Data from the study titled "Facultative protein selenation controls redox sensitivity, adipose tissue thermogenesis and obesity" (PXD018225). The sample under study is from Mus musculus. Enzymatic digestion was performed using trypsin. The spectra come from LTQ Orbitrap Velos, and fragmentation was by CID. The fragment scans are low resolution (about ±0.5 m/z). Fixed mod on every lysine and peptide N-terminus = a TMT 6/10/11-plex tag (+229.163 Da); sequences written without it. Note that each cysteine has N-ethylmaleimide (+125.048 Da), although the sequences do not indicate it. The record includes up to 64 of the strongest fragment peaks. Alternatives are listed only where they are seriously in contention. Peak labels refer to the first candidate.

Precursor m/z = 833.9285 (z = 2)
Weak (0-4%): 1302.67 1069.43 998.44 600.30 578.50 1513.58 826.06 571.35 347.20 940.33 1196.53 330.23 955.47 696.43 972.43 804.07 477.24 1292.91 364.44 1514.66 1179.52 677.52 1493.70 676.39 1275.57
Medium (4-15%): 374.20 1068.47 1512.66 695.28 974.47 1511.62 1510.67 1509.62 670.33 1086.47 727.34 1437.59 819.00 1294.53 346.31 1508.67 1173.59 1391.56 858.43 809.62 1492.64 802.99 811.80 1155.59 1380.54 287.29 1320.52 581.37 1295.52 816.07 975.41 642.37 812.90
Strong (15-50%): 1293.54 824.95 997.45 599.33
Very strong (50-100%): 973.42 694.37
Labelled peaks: 347.20 y3+; 694.37 y6+; 940.33 y8+; 997.45 y9+; 1068.47 y10+; 1196.53 y11+; 1293.54 y12+; 1380.54 y13+; 287.29 b1+; 374.20 b2+; 599.33 b4+; 670.33 b5+; 727.34 b6+; 858.43 b7+; 973.42 b8+; 1086.47 b9+; 1173.59 b10+; 1320.52 b11+; 1391.56 b12+; 1492.64 b13+; 330.23 y3-NH3+; 477.24 y4-NH3+; 676.39 y6-H2O+; 1179.52 y11-NH3+; 1275.57 y12-H2O+; 955.47 b8-H2O+; 1155.59 b10-H2O+; 1302.67 b11-H2O+; 346.31 a2+; 571.35 a4+; 642.37 a5+; 824.95 precursor-H2O++; 600.30 b4+ iso1; 695.28 y6+ iso1; 974.47 b8+ iso1; 998.44 y9+ iso1; 1294.53 y12+ iso1; 1493.70 b13+ iso1
Peptide: GSPQAGMDLSFATR
Confidence in the match: confident
Not ruled out: nothing close
Theoretical neutral mass: 1665.8347 Da
Mass error: +4.6 ppm
Intensity explained: 76%
Bond coverage: 13 of 13
Protein match: Beta-1-syntrophin (Sntb1, Q99L88)
Protein positions: 387-400
Species: Mus musculus
Neutral mass: 1665.842 Da